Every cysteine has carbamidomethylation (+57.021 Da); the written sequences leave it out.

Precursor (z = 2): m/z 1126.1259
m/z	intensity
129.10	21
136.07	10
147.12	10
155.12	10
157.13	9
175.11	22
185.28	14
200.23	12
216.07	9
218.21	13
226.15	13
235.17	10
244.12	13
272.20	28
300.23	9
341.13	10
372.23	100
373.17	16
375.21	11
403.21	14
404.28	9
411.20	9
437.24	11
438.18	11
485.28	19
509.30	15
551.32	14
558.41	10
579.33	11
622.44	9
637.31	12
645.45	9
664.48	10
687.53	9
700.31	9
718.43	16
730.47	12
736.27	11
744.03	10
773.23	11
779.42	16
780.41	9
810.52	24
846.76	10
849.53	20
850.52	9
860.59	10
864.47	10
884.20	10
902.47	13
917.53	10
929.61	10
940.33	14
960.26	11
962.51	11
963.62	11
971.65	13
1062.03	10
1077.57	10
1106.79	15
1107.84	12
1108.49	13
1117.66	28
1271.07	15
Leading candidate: KAHGDKVILDDVTLNFLPGAK
Match probability: 99%
PTMs: none; Mass error: +0.0 ppm; Protein: Energy-dependent translational throttle protein EttA (ettA, I7FI28); Position in protein: 13-33; Organism: Mycolicibacterium smegmatis; Observed mass: 2250.237 Da; Residues the ladder does not order: K1-A2, H3-G4, V7-I8, D11-F16, P18-G19
Marked peaks: y4 372.23; y1-H2O 129.10; b8 849.53; y5 485.28; b7-H2O 718.43; y4+i 373.17; b5 509.30; y2 218.21; b2 200.23; b6 637.31; b9 962.51; b10 1077.57; y17^2 929.61; y1 147.12; b8+i 850.52; y12^2 645.45

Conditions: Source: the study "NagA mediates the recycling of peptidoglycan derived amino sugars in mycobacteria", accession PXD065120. This sample is of Mycolicibacterium smegmatis origin. Conditions of this sample: material: whole cells; medium: Middlebrook 7H9; time: mid-exponential phase (OD600 0.8); genotype: wild type. Digestion of the proteins employed trypsin. Run on Orbitrap Fusion. Fragments were measured at unit resolution, so match them within 0.5 m/z.